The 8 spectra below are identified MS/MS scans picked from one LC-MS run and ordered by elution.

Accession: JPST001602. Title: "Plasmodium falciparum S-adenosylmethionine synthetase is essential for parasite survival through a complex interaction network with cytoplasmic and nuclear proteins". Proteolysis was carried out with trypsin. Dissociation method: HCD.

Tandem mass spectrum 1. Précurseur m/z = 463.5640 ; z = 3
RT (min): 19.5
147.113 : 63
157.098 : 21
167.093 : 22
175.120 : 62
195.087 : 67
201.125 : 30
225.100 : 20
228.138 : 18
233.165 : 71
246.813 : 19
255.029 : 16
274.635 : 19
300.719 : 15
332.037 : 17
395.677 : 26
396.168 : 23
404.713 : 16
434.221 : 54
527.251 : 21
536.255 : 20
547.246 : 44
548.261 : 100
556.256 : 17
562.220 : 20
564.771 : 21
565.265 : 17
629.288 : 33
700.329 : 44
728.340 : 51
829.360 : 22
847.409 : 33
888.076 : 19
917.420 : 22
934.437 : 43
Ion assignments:
mz,ion
175.120,y1+
434.221,y3+
548.261,y4+
274.635,y4++
847.409,y7+
934.437,y8+
536.255,y9++
564.771,y10++
728.340,b7+
917.420,y8-NH3+
527.251,y9-H2O++
556.256,y10-NH3++
233.165,a2+
167.093,int GH-CO
195.087,int GH
225.100,int HS
Proposed peptide: FIGHSGEINC(+57.02)VR
P(correct): 99%
Backbone bonds with an ion: 8 of 11; Order not fixed by the main ion series: F1-I2, G6-E7, C10-V11

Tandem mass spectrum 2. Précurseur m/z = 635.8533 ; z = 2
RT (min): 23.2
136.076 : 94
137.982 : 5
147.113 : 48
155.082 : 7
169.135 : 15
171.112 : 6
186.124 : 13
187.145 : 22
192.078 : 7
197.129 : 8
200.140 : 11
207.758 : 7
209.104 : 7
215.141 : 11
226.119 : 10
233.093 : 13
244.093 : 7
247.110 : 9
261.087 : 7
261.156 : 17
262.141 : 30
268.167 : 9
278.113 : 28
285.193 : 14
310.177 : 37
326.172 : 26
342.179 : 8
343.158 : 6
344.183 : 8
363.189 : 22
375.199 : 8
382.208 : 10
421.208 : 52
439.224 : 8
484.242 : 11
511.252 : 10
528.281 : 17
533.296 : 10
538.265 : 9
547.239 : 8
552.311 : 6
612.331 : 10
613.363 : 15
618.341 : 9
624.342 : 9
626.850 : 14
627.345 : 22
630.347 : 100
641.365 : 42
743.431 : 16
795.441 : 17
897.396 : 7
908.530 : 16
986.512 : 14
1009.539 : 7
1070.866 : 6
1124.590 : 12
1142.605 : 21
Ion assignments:
mz,ion
147.113,y1+
262.141,y2+
363.189,y3+
533.296,y5+
630.347,y6+
743.431,y7+
986.512,y9+
1142.605,y11+
186.124,b2+
285.193,b3+
528.281,b5+
641.365,b6+
795.441,b8+
908.530,b9+
1124.590,b11+
612.331,y6-H2O+
268.167,b3-NH3+
382.208,b4-NH3+
511.252,b5-NH3+
624.342,b6-NH3+
626.850,parent-H2O++
627.345,parent-NH3++
155.082,int PG
171.112,int GL
187.145,int LT-CO
197.129,int LT-H2O
215.141,int LT
244.093,int NE
484.242,int PGLTD
Proposed peptide: KGVNEIPGLTDK
P(correct): 99%
Backbone bonds with an ion: 10 of 11; Order not fixed by the main ion series: N4-E5

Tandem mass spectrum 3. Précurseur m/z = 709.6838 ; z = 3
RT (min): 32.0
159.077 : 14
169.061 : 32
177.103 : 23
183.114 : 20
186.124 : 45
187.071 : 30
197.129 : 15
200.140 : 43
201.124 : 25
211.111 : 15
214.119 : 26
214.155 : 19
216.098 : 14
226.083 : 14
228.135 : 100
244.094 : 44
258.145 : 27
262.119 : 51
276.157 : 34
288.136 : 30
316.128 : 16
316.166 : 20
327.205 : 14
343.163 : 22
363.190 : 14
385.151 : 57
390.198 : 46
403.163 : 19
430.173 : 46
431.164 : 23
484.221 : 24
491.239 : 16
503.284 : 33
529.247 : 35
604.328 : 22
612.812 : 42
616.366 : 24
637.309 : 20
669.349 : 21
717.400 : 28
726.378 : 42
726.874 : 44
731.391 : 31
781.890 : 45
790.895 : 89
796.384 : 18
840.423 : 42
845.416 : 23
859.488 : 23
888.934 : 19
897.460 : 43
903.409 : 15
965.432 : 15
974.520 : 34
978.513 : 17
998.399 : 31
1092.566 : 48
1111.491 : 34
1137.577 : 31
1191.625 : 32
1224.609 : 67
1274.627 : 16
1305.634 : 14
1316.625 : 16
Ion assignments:
mz,ion
276.157,y2+
390.198,y3+
503.284,y4+
616.366,y5+
731.391,y6+
859.488,y7+
974.520,y8+
1137.577,y9+
1224.609,y10+
612.812,y10++
669.349,y11++
726.378,y12++
790.895,y13++
840.423,y14++
897.460,y15++
187.071,b2+
903.409,b8+
258.145,y2-H2O+
781.890,y13-H2O++
888.934,y15-NH3++
169.061,b2-H2O+
316.128,b3-H2O+
430.173,b4-H2O+
431.164,b4-NH3+
529.247,b5-H2O+
159.077,a2+
183.114,int LS-H2O
186.124,int NV-CO
200.140,int NL-CO
201.124,int LS
214.119,int NV
216.098,int EN-CO
226.083,int EN-H2O
228.135,int NL
244.094,int EN
262.119,int FN
343.163,int NVE
726.874,y12++ iso1
Proposed peptide: EGFNVENLSYDKDILNEK
P(correct): 99%
Backbone bonds with an ion: 15 of 17; Order not fixed by the main ion series: E1-G2, E17-K18

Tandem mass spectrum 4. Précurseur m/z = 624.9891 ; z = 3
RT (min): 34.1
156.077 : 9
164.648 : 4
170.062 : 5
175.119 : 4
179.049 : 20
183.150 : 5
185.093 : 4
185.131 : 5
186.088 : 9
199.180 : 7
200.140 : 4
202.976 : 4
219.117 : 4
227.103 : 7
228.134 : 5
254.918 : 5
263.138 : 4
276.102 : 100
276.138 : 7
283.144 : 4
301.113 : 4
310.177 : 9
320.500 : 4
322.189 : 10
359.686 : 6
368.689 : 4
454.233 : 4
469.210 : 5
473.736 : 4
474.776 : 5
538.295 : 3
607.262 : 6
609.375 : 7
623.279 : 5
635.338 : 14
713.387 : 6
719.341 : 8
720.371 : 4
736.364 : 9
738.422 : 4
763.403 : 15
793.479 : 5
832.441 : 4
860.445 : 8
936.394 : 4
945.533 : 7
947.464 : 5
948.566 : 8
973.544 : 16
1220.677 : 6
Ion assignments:
mz,ion
310.177,y2+
538.295,y4+
635.338,y5+
763.403,y7+
623.279,b5+
736.364,b6+
368.689,b6++
719.341,b6-NH3+
359.686,b6-H2O++
473.736,b8-NH3++
Proposed peptide: QELHDILNFGAPEVYK
P(correct): 90%
Backbone bonds with an ion: 6 of 15; Order not fixed by the main ion series: Q1-D5, L7-F9, G10-A11, E13-V14, Y15-K16

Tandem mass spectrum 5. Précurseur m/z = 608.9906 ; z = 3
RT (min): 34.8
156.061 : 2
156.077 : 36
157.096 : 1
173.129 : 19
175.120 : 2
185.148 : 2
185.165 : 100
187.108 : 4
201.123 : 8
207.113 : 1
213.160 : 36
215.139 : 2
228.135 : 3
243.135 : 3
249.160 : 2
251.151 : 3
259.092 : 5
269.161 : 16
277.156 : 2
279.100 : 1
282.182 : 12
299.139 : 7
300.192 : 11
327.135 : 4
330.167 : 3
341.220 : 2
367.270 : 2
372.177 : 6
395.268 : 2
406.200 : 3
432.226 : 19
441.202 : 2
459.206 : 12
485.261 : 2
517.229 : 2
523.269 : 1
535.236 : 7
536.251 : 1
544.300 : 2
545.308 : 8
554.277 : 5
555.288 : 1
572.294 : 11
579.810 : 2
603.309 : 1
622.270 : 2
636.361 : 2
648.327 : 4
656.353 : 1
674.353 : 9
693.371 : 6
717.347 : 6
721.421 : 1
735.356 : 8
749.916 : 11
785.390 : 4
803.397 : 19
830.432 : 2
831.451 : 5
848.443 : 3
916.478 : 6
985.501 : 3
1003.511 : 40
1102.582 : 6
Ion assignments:
mz,ion
175.120,y1+
523.269,y8++
579.810,y9++
636.361,y10++
693.371,y11++
749.916,y12++
831.451,y13++
327.135,b2+
536.251,b4-H2O+
299.139,a2+
603.309,parent-NH3+++
Proposed peptide: YYINLIIVDEEERR
P(correct): 90%
Backbone bonds with an ion: 7 of 13; Order not fixed by the main ion series: I7-R13

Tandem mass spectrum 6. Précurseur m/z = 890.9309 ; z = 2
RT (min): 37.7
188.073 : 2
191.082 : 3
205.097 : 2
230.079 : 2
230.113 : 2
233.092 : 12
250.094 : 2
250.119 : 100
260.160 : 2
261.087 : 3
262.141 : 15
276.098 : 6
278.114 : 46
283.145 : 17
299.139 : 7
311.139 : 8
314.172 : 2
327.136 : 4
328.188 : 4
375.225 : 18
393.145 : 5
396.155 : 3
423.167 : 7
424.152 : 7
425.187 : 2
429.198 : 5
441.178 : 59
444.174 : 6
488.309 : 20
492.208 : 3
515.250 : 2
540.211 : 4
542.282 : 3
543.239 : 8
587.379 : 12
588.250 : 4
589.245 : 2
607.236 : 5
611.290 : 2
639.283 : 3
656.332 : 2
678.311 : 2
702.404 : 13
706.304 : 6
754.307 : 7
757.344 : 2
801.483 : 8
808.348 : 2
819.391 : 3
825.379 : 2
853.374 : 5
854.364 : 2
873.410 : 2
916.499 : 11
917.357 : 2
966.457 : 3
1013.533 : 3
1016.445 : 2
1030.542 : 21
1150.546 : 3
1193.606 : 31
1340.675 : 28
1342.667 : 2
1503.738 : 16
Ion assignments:
mz,ion
262.141,y2+
375.225,y3+
488.309,y4+
587.379,y5+
702.404,y6+
916.499,y8+
1030.542,y9+
1193.606,y10+
1340.675,y11+
1503.738,y12+
278.114,b2+
441.178,b3+
588.250,b4+
261.087,b2-NH3+
423.167,b3-H2O+
424.152,b3-NH3+
250.119,a2+
230.079,int ND
283.145,int YF-CO
299.139,int YY-CO
311.139,int YF
314.172,int VDV
327.136,int YY
328.188,int DVI
393.145,int YND
429.198,int DVDV
444.174,int NDVD
492.208,int YNDV
540.211,int FYND
Proposed peptide: NYYFYNDVDVILDK
P(correct): 99%
Backbone bonds with an ion: 10 of 13; Order not fixed by the main ion series: N1-Y2, D7-V8, D13-K14

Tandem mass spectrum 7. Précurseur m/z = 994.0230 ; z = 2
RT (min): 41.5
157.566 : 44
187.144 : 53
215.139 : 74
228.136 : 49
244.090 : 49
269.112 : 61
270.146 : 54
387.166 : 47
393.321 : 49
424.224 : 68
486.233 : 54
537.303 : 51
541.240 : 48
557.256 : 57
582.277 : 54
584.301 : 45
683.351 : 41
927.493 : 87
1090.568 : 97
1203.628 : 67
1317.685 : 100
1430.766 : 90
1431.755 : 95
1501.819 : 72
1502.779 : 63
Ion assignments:
mz,ion
424.224,y3+
537.303,y4+
927.493,y7+
1090.568,y8+
1203.628,y9+
1317.685,y10+
1430.766,y11+
1501.819,y12+
486.233,b5+
228.136,int LN
Proposed peptide: VSNNAALNLYYNLLNYK
P(correct): 99%
Backbone bonds with an ion: 8 of 16; Order not fixed by the main ion series: V1-A5, Y11-L13, N15-K17

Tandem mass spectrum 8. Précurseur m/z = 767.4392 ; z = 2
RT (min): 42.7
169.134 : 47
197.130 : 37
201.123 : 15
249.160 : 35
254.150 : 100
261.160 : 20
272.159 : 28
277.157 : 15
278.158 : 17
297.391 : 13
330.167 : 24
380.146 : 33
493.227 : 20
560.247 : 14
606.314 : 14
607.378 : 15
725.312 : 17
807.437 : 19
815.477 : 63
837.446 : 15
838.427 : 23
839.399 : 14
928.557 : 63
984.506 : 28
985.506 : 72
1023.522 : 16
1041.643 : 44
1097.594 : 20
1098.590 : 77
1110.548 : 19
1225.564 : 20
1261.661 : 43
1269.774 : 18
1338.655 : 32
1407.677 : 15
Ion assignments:
mz,ion
815.477,y7+
928.557,y8+
1041.643,y9+
1269.774,y11+
380.146,b3+
493.227,b4+
606.314,b5+
330.167,int TDL
Proposed peptide: YTDLLIANLLTQR
P(correct): 90%
Backbone bonds with an ion: 5 of 12; Order not fixed by the main ion series: Y1-T2, A7-R13